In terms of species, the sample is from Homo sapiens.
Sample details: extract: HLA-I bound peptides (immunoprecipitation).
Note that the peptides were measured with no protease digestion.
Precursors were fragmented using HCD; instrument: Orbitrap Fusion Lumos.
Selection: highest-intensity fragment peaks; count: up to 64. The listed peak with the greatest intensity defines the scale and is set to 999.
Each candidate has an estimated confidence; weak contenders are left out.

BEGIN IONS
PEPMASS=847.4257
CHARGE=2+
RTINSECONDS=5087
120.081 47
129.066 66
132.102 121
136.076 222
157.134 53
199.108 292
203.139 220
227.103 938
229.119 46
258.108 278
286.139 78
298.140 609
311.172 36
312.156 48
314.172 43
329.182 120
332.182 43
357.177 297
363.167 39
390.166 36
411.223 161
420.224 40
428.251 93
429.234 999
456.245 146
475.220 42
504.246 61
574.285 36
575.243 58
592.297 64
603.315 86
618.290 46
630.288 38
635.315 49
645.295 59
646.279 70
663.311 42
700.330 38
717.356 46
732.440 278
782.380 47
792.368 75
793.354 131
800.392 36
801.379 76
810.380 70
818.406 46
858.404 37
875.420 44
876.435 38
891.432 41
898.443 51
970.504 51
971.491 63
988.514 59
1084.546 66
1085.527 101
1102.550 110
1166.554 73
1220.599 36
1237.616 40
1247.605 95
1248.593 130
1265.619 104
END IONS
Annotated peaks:
132.10	y1
203.14	y2
332.18	y3
429.23	y4
592.30	y5
129.07	b2
258.11	b3
357.18	b4
456.25	b5
603.32	b6
717.36	b7
818.41	b8
875.42	b9
988.51	b10
1102.55	b12
1265.62	b13
314.17	y3-H2O
411.22	y4-H2O
574.29	y5-H2O
1220.60	y12-H2O
700.33	b7-NH3
800.39	b8-H2O
801.38	b8-NH3
858.40	b9-NH3
970.50	b10-H2O
971.49	b10-NH3
1084.55	b12-H2O
1085.53	b12-NH3
1247.61	b13-H2O
1248.59	b13-NH3
329.18	a4
428.25	a5
1237.62	a13
199.11	internal-PE-CO
227.10	internal-PE
229.12	internal-EV
286.14	internal-GEV
298.14	internal-PEA
363.17	internal-FNT
390.17	internal-YPE
120.08	Imm-F
136.08	Imm-Y
Rank 1: AGEVVFNTGLGGYPEAI
ID confidence: high
Could also be: n/a
Modified residues: none | Formula: C77H116N18O25 | Calculated mass: 1692.8359 Da | Explained intensity: 81% | Bonds covered: 14 of 16 | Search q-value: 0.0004 | Protein match: Carbamoyl-phosphate synthase [ammonia], mitochondrial (CPS1, P31327) | Protein positions: 68-84 | Taxon: Homo sapiens | Observed mass: 1692.837 Da | Order not shown by the fragments: A1-G2